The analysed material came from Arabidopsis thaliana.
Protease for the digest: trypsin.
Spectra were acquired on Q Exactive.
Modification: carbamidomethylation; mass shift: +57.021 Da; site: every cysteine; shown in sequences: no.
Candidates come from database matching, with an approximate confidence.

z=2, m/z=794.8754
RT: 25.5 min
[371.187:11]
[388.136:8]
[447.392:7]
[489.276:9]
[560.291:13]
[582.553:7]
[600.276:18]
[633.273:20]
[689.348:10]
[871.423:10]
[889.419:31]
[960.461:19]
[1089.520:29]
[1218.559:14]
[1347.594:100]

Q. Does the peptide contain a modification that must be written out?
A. None.

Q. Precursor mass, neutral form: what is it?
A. Take the m/z, subtract 1.00728, multiply what remains by 2, and you get 1587.736 Da.

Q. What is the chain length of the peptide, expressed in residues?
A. 15 residues in total.

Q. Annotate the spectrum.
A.
  1347.59 y13
  889.42 y9
  1089.52 y11
  960.46 y10
  1218.56 y12
  371.19 b3
  871.42 y9-H2O
  689.35 y7
  489.28 y5
  388.14 int EEE

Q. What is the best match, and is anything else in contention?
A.
1. LQEEEAAEEAAEAAK 99%

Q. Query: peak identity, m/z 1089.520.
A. mz=1089.520; ion=y11; description=the last 11 residues (EAAEEAAEAAK), charge 1+

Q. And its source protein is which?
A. Large ribosomal subunit protein uL29c (RPL29, Q9FJP3), residues 157 to 171 (shared; other genes: 1).

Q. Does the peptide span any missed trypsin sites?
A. No missed cleavages.